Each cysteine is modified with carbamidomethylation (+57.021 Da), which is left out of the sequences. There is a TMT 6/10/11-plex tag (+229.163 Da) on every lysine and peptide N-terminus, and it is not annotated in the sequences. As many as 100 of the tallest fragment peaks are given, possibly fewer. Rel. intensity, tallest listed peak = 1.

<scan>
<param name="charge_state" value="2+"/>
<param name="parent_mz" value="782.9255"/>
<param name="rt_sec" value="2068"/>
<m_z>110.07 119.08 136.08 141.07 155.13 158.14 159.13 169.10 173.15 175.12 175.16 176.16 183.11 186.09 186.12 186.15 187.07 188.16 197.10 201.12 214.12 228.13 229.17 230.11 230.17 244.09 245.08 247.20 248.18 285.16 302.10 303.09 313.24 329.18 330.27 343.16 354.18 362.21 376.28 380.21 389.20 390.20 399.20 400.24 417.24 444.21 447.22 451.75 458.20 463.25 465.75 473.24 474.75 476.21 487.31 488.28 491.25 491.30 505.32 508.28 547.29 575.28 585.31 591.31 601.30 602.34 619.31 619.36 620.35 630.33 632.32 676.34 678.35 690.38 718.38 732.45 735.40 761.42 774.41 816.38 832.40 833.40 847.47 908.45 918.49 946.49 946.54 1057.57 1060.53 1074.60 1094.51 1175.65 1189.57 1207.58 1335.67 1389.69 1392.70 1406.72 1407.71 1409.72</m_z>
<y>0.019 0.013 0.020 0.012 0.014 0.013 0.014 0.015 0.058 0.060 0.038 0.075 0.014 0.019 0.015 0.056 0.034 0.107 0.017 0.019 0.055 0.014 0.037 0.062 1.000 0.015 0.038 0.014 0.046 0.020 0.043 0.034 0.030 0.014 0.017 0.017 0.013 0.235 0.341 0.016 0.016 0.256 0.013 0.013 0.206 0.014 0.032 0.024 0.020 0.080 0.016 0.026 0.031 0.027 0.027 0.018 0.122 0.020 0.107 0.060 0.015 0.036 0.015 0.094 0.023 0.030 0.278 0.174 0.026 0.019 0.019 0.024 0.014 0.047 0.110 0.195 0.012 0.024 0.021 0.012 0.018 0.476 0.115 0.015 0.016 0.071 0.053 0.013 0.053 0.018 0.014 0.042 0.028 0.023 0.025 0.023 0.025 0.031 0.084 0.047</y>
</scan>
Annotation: 228.13 is int QV, 230.11 is int TQ, 230.17 is intact tag, 244.09 is int NE, 329.18 is int TQV, 343.16 is int QVD, 362.21 is a1, 376.28 is y1, 390.20 is b1, 444.21 is int TQVD, 463.25 is a2, 473.24 is b2-H2O, 487.31 is y2-H2O, 491.25 is b2, 505.32 is y2, 591.31 is a3, 601.30 is b3-H2O, 602.34 is y3-NH3, 619.31 is b3, 619.36 is y3, 690.38 is a4, 718.38 is b4, 732.45 is y4, 774.41 is parent-NH3^2+, 816.38 is b5-NH3, 833.40 is b5, 847.47 is y5, 918.49 is a6, 946.49 is b6, 946.54 is y6, 1057.57 is y7-NH3, 1060.53 is b7, 1074.60 is y7, 1175.65 is y8, 1189.57 is b8
Possible peptides:
  CTQVDINEK	99%
Mods: only the fixed ones
Elemental formula: C60[13C]8H115N15[15N]2O22S
Protein's organism: Plasmodium falciparum

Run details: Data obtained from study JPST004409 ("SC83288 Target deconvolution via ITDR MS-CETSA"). Species sampled: Plasmodium falciparum. The sample: run type: fraction series; material: live cells; treatment: SC83288 dose series and vehicle (DMSO); thermal challenge temperature: 37 °C; TMT channels: 10-point SC83288 concentration range and DMSO; fraction: 8. Protease for the digest: trypsin. Instrument: Q Exactive, HCD.